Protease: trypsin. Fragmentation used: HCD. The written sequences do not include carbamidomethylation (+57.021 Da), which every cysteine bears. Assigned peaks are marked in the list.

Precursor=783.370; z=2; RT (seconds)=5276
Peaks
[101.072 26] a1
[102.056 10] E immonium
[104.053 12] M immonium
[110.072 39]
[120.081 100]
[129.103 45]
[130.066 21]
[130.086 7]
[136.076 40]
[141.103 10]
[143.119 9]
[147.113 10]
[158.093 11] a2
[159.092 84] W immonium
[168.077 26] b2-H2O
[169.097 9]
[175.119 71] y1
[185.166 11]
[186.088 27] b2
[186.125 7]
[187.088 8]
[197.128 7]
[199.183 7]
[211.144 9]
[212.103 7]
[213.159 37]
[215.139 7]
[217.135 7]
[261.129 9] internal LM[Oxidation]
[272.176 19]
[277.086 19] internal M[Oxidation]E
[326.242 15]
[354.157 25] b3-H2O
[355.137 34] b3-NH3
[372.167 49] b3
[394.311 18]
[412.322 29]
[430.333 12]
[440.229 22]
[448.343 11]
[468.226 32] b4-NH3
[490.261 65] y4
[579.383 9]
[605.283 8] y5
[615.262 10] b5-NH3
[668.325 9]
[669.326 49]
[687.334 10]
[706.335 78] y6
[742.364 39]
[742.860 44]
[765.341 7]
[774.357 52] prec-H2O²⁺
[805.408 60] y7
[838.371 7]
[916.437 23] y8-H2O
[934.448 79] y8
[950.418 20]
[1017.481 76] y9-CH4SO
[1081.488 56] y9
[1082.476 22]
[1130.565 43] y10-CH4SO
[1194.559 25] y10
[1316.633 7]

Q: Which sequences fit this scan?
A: QGWLM[Oxidation]EVTDSLDR
P(correct): 99%

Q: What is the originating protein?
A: Urocanate hydratase (UROC1, Q96N76), residues 283 to 295.

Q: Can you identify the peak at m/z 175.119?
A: The ion at m/z 175.119 is y1, corresponding to the last residue (R), charge 1+.

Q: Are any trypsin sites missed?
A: The peptide contains none.